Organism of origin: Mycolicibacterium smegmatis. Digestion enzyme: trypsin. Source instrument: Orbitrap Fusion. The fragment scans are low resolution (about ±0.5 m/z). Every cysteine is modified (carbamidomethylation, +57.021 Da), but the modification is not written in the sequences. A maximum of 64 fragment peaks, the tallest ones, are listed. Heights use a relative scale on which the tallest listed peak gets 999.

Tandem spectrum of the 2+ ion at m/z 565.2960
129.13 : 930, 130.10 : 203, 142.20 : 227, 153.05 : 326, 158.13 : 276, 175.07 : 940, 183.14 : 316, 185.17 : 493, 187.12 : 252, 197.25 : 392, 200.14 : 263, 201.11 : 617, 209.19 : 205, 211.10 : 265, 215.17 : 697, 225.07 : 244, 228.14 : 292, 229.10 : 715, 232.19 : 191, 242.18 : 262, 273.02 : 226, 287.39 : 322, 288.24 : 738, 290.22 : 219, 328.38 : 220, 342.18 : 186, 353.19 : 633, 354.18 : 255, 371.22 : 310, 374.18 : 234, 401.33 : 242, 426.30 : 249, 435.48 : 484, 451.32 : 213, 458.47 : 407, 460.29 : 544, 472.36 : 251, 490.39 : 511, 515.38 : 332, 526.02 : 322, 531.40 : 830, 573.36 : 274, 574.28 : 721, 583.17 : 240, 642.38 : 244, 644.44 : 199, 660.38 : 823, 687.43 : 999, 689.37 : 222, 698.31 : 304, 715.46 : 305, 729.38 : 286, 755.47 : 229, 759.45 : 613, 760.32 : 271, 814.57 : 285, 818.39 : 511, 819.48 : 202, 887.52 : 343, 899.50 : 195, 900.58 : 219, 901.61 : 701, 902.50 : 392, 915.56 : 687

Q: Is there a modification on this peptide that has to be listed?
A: None.

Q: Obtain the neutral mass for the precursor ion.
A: 1128.577 Da. Working: subtract the proton mass 1.00728 from the m/z, then multiply by 2.

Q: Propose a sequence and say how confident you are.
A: ELQVEAGIDR [0.99]

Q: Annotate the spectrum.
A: y1-17 = 158.13; y1 = 175.07; a2 = 215.17; b2-18 = 225.07; y2 = 290.22; b3-18 = 353.19; b3 = 371.22; y4 = 460.29; y5 = 531.40; y6-18 or a6 = 642.38; y6 = 660.38; y7 = 759.45; y7 M+1 = 760.32; y8 = 887.52

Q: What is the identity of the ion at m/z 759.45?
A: m/z 759.45 is identified as y7, representing the last 7 residues (VEAGIDR), charge 1+.

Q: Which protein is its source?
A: Acyl-coenzyme A thioesterase THEM4 (MSMEI_2855, I7G9X3), residues 179 to 188; it is shared, with other genes numbering 1.

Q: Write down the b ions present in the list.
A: b3.